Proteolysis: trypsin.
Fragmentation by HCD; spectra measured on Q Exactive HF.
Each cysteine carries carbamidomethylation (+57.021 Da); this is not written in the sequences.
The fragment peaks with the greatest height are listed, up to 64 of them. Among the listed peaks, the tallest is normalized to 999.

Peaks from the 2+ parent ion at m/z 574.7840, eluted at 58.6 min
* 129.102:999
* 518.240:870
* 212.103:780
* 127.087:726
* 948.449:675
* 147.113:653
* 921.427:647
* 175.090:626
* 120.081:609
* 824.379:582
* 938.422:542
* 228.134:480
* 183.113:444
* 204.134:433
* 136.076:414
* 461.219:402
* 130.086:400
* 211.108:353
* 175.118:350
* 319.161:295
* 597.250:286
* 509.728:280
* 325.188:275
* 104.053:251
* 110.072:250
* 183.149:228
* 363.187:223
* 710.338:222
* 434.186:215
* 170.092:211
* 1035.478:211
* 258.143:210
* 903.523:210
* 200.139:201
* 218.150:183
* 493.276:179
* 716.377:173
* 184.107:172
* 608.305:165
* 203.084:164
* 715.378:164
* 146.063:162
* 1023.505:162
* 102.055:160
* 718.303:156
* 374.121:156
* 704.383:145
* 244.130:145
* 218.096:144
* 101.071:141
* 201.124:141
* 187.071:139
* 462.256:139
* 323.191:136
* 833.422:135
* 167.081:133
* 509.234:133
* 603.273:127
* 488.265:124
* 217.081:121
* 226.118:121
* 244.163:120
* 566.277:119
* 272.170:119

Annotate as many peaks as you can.
147.113 [y1]; 218.150 [y2]; 493.276 [y4]; 608.305 [y5]; 824.379 [y7]; 938.422 [y8]; 1035.478 [y9]; 518.240 [y9^2+]; 325.188 [b3]; 129.102 [y1-18]; 130.086 [y1-17]; 200.139 [y2-18]; 201.124 [y2-17]; 509.234 [y9-18^2+]; 509.728 [y9-17^2+]; 183.149 [a2]; 101.071 [Imm-Q]; 102.055 [Imm-E]; 120.081 [Imm-F]

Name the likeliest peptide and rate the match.
LPNSEDFQAK, 0.99
Likely interfering peptide: AMDEEIVSEK [z=2] - 203.084 [b2]; 363.187 [y3]; 462.256 [y4]; 704.383 [y6]; 833.422 [y7]; 948.449 [y8]